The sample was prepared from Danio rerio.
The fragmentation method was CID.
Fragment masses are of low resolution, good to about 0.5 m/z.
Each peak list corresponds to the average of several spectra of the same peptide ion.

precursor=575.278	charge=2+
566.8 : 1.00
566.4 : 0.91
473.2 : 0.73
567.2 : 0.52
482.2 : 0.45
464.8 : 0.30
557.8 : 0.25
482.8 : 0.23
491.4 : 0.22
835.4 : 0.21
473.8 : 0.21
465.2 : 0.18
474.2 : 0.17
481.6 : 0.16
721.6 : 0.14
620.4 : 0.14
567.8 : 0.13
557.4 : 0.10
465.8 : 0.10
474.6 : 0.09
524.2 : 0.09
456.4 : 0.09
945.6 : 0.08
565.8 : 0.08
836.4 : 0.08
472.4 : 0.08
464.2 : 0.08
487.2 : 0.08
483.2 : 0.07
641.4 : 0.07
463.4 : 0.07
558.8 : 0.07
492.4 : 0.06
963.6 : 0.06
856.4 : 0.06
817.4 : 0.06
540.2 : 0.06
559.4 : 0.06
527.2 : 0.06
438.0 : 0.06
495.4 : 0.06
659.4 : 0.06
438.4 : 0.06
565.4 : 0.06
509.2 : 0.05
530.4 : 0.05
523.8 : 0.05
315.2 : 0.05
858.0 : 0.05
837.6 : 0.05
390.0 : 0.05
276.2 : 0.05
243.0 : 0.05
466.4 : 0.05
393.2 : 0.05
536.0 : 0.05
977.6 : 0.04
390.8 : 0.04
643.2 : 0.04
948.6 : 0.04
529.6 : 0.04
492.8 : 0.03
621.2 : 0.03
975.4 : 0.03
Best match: SVQNTETNTR
How sure: 99%
Not ruled out: none found
Intensity explained: 32%
Order not fixed by the main ion series: S1-V2, T7-N8
Marked peaks: 566.4 = parent-H2O^2 | 482.2 = y8^2 | 491.4 = y4 | 835.4 = y7 | 721.6 = y6 | 620.4 = y5 | 945.6 = y8-H2O | 836.4 = y7 iso1 | 641.4 = b6-H2O | 492.4 = y4 iso1 | 963.6 = y8 | 856.4 = b8-H2O | 817.4 = y7-H2O | 659.4 = b6 | 530.4 = b5 | 315.2 = b3 | 276.2 = y2 | 975.4 = b9